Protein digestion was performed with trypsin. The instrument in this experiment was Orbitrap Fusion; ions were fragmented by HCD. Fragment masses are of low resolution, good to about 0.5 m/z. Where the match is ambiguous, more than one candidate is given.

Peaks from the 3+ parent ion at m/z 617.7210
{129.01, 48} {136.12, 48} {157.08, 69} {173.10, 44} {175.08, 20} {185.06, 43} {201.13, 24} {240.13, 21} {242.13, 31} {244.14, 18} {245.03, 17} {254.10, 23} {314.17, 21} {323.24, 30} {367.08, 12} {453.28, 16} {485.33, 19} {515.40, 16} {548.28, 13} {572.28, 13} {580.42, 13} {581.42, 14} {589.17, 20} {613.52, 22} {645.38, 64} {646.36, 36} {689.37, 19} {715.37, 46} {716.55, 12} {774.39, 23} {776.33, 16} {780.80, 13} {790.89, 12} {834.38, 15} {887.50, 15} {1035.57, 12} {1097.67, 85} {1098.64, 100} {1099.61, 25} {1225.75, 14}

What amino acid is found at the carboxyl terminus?
The residue is arginine (R).

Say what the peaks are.
1097.67 y9
157.08 a2 or y1-H2O
645.38 y5
185.06 b2
646.36 y5 isotope
323.24 y5^2+
201.13 y3^2+
774.39 y6
254.10 b3-H2O
613.52 y10^2+
175.08 y1
244.14 a3
887.50 y7
834.38 y14^2+ or b8-NH3
1225.75 y10
548.28 y4
790.89 y13^2+

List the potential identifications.
  ALSILQKPLLEPFLIR	99%

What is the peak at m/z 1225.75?
The ion at m/z 1225.75 is y10, corresponding to the last 10 residues (KPLLEPFLIR), charge 1+.

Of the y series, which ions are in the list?
y1, y3, y4, y5, y6, y7, y9, y10 and y13.

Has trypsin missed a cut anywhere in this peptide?
No missed cleavages.

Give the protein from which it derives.
RBR-type E3 ubiquitin transferase (XELAEV_18010214mg, A0A974DVV2), residues 594 to 609 (not unique: other genes encoding it, 1).